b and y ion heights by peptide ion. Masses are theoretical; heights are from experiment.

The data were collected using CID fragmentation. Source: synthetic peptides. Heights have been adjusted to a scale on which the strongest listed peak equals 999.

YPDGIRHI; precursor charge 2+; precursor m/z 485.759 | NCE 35
261.123 52 b2+
269.161 32 y2+
298.187 78 y5++
351.682 7 b6++
355.701 192 y6++
376.150 141 b3+
404.227 999 y7++
420.212 264 b7++
425.262 80 y3+
433.172 17 b4+
538.346 27 y4+
546.256 19 b5+
595.367 274 y5+
702.357 39 b6+
710.394 297 y6+
807.447 65 y7+
839.416 38 b7+

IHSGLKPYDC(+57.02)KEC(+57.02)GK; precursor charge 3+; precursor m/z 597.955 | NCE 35
169.595 1 b3++
198.106 1 b4++
204.134 7 y2+
247.107 1 y4++
251.150 180 b2+
311.155 1 y5++
338.182 22 b3+
364.165 24 y3+
367.221 1 b7++
391.170 111 y6++
395.204 5 b4+
448.684 12 y7++
448.753 12 b8++
493.208 21 y4+
506.267 26 b9++
508.288 17 b5+
530.215 10 y8++
578.742 67 y9++
586.282 333 b10++
621.302 10 y5+
636.383 14 b6+
642.789 33 y10++
650.329 13 b11++
699.331 17 y11++
714.851 18 b12++
727.842 202 y12++
733.436 6 b7+
771.358 999 y13++
781.333 58 y6+
794.866 9 b13++
823.377 24 b14++
839.887 12 y14++
896.360 17 y7+
896.499 17 b8+
1011.526 32 b9+
1059.423 3 y8+
1156.476 65 y9+
1171.556 1 b10+
1284.571 1 y10+
1397.655 1 y11+
1454.677 1 y12+

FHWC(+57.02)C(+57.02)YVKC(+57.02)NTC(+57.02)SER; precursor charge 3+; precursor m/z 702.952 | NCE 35
236.111 3 b3++
276.116 9 y4++
285.135 189 b2+
304.162 10 y2+
316.126 4 b4++
326.640 11 y5++
383.661 10 y6++
391.194 19 y3+
396.141 9 b5++
463.676 19 y7++
471.214 84 b3+
477.673 16 b6++
527.724 61 y8++
551.224 51 y4+
577.258 25 y9++
591.255 10 b8++
631.245 39 b4+
652.272 38 y5+
658.790 85 y10++
671.270 229 b9++
728.291 21 b10++
738.805 54 y11++
766.315 52 y6+
778.815 10 b11++
791.275 26 b5+
818.820 212 y12++
858.831 16 b12++
911.860 999 y13++
926.345 144 y7+
954.339 36 b6+
966.868 15 b14++
980.389 13 y14++
1053.407 79 b7+
1054.440 94 y8+
1153.509 14 y9+
1181.502 11 b8+
1316.572 4 y10+
1341.533 2 b9+
1476.603 5 y11+

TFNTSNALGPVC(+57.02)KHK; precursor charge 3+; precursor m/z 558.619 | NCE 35
249.123 97 b2+
284.172 6 y2+
336.187 1 y5++
363.166 6 b3+
384.713 6 y6++
412.267 4 y3+
413.224 9 y7++
464.214 8 b4+
505.284 4 y9++
551.246 7 b5+
562.306 1 y10++
605.822 64 y11++
656.346 100 y12++
665.289 1 b6+
671.366 3 y5+
695.843 20 b13++
713.367 999 y13++
736.326 3 b7+
764.372 7 b14++
768.419 1 y6+
786.901 20 y14++
825.440 4 y7+
849.410 1 b8+
906.432 2 b9+
938.524 1 y8+
1003.484 1 b10+
1009.561 1 y9+
1102.553 1 b11+
1262.583 1 b12+

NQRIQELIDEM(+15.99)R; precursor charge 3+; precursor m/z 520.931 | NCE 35
175.119 41 y1+
200.109 16 b3++
226.102 47 y3++
243.109 80 b2+
283.616 42 y4++
320.680 100 b5++
322.154 54 y2+
340.158 131 y5++
385.201 218 b6++
396.700 100 y6++
399.210 64 b3+
441.743 699 b7++
451.197 142 y3+
461.221 48 y7++
498.285 979 b8++
512.294 662 b4+
525.250 8 y8++
555.799 113 b9++
566.224 999 y4+
581.792 44 y9++
620.320 82 b10++
640.353 96 b5+
659.843 206 y10++
679.308 620 y5+
693.838 26 b11++
723.872 67 y11++
769.395 110 b6+
792.392 98 y6+
882.479 195 b7+
921.435 55 y7+
995.563 19 b8+
1049.493 3 y8+

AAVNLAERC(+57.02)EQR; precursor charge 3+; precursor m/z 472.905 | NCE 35
143.081 40 b2+
152.092 1 y2++
175.119 10 y1+
216.614 2 y3++
242.150 40 b3+
296.629 2 y4++
303.178 45 y2+
356.193 16 b4+
374.680 50 y5++
432.220 13 y3+
474.719 4 y7++
493.248 6 b9++
531.261 227 y8++
540.314 15 b6+
557.769 10 b10++
588.283 512 y9++
592.251 25 y4+
621.798 15 b11++
637.817 999 y10++
669.357 9 b7+
673.336 80 y11++
748.352 1 y5+
825.458 1 b8+
877.394 1 y6+
948.432 1 y7+
985.488 1 b9+
1114.531 1 b10+

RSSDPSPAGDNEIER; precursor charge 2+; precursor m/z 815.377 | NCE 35
244.140 2 b2+
304.162 3 y2+
331.172 12 b3+
364.172 3 b7++
416.693 9 y7++
417.246 17 y3+
428.201 22 b9++
446.199 595 b4+
452.212 2 y8++
485.715 1 b10++
500.738 3 y9++
543.252 2 b5+
544.254 4 y10++
546.288 4 y4+
592.781 7 y11++
607.258 4 b12++
630.284 12 b6+
650.294 2 y12++
660.331 172 y5+
663.800 2 b13++
727.337 5 b7+
728.321 5 b14++
737.326 4 y14++
775.358 13 y6+
798.374 34 b8+
832.380 4 y7+
855.396 4 b9+
903.417 4 y8+
970.422 124 b10+
1000.469 16 y9+
1084.465 6 b11+
1087.501 3 y10+
1184.554 999 y11+
1213.508 25 b12+
1299.581 3 y12+
1326.592 8 b13+
1386.613 6 y13+
1455.635 36 b14+
1473.645 9 y14+

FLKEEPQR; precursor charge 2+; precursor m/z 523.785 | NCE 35
175.119 29 y1+
261.160 62 b2+
265.140 1 y4++
303.178 9 y2+
324.174 1 b5++
372.700 4 b6++
389.255 44 b3+
393.709 999 y6++
400.230 400 y3+
436.729 3 b7++
450.251 199 y7++
518.297 125 b4+
529.273 104 y4+
647.340 146 b5+
658.315 750 y5+
744.393 5 b6+
786.410 472 y6+
872.451 31 b7+
899.495 10 y7+

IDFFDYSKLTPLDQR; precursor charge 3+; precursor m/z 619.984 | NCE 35
175.119 1 y1+
229.118 103 b2+
266.148 1 y4++
303.178 300 y2+
314.674 315 y5++
365.198 64 y6++
376.187 79 b3+
418.204 47 y3+
421.740 1 y7++
508.740 20 b8++
523.255 32 b4+
529.304 40 y9++
531.289 50 y4+
565.282 79 b9++
610.835 133 y10++
628.341 856 y5+
638.282 46 b5+
664.332 25 b11++
668.349 217 y11++
720.874 18 b12++
729.389 86 y6+
741.883 286 y12++
778.388 76 b13++
801.345 45 b6+
815.417 999 y13++
842.417 26 b14++
842.473 26 y7+
872.931 246 y14++
888.377 20 b7+
970.568 3 y8+
1016.472 64 b8+
1057.600 2 y9+
1129.556 55 b9+
1220.663 1 y10+
1230.604 145 b10+
1327.657 10 b11+
1335.690 1 y11+

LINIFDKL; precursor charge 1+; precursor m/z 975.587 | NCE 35
341.218 416 b3+
375.224 163 y3+
454.302 202 b4+
522.292 305 y4+
601.371 214 b5+
635.376 103 y5+
716.398 547 b6+
749.419 229 y6+
844.493 999 b7+
862.503 153 y7+

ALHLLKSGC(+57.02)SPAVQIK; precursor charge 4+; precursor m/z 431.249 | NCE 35
130.602 11 y2++
147.113 20 y1+
185.128 26 b2+
194.631 11 y3++
218.139 2 b4++
226.155 3 b6+++
244.166 79 y4++
255.166 2 b7+++
260.197 38 y2+
274.173 9 b8+++
274.681 9 b5++
279.684 2 y5++
322.187 18 b3+
327.516 31 b9+++
328.211 999 y6++
338.729 19 b6++
356.527 273 b10+++
371.727 76 y7++
382.245 5 b7++
388.255 184 y3+
388.878 371 b11+++
392.213 8 y11+++
412.557 161 b12+++
435.271 16 b4+
445.580 63 b13+++
451.742 6 y8++
467.603 8 y13+++
480.253 53 y9++
487.324 624 y4+
488.266 275 b14+++
490.771 238 b9++
513.289 26 y14+++
523.769 23 y10++
525.961 274 b15+++
534.287 725 b10++
548.355 145 b5+
550.984 12 y15+++
558.361 244 y5+
582.813 29 b11++
587.816 5 y11++
618.332 599 b12++
644.358 4 y12++
655.414 334 y6+
667.866 55 b13++
676.450 19 b6+
700.900 1 y13++
731.895 72 b14++
742.446 3 y7+
763.482 10 b7+
788.437 1 b15++
820.504 1 b8+
980.535 1 b9+
1067.567 1 b10+